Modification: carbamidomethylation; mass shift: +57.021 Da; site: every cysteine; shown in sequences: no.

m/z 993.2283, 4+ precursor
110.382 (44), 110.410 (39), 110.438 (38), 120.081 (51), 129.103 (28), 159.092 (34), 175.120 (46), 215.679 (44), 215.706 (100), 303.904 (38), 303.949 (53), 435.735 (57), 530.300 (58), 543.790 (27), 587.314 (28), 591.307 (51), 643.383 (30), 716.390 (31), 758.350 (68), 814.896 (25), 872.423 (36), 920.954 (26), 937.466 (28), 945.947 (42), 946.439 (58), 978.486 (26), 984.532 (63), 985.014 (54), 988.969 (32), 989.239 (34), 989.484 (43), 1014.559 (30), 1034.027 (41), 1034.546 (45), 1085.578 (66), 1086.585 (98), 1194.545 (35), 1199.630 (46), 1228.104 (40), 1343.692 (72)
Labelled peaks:
- 159.092: imm W
- 175.120: y1
- 435.735: b7++
- 591.307: b10++
- 758.350: y13++
- 920.954: b16++
- 988.969: parent-NH3++++
- 1034.027: b18++
- 1228.104: b21++
Leading candidate: RIMRPTDVPDTGLLCDLLWSDPDKDVQGWGENDR
Reliability: 60%
Probably mixed in: LPFTALGSGQGAAVALLEDR, charge 2, m/z 993.54; its peaks: b5 530.300, b6 643.383, y6 716.390, y10 1014.559, y12 1199.630, y14 1343.692

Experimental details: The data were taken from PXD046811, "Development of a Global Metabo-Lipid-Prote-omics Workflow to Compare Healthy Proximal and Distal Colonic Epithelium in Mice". The sample was prepared from Mus musculus. Sample conditions: genotype: wild type; health: healthy. The peptides come from proteins digested with trypsin. Mass spectrometer: Q Exactive HF-X. Fragmentation method: HCD.